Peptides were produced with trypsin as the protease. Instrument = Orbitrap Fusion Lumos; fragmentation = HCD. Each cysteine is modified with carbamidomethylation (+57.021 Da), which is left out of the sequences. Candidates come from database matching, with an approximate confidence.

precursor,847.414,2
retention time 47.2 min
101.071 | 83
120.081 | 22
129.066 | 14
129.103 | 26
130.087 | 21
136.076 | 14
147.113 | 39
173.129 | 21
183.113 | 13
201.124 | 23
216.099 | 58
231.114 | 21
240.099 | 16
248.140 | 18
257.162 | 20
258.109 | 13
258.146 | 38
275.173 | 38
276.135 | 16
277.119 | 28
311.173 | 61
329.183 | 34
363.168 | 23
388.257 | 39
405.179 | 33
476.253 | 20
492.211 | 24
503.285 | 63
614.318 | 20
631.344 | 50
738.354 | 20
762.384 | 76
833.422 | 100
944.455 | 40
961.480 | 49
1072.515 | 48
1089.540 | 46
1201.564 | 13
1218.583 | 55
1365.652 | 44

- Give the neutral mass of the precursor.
  Computed: 1692.813 Da. Method: (m/z − 1.00728) × 2.

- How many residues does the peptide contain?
  14 residues.

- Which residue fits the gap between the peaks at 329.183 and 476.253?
  Here the gap is 147.070, a match for phenylalanine (F) with its residue mass of 147.068.

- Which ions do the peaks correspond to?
  y1 147.113
y2 275.173
y3 388.257
y4 503.285
y5 631.344
y6 762.384
y7 833.422
y8 961.480
y9 1089.540
y10 1218.583
y11 1365.652
b2 201.124
b3 329.183
b4 476.253
y1-18 129.103
y1-17 130.087
y2-18 257.162
y2-17 258.146
y5-17 614.318
y8-17 944.455
y9-17 1072.515
y10-17 1201.564
y12-18(2+) 738.354
b2-18 183.113
b3-18 311.173
a2 173.129
internal SQ 216.099
internal EQ-18 240.099
internal QF-28 248.140
internal EQ 258.109
internal QF 276.135
internal FE 277.119
internal SQF 363.168
internal QFE 405.179
internal SQFE 492.211
Imm-Q 101.071
Imm-F 120.081

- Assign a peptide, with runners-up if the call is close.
  ISQFEQQAMQDLQK
Estimated confidence: 99%

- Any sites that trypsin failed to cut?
  No site was missed.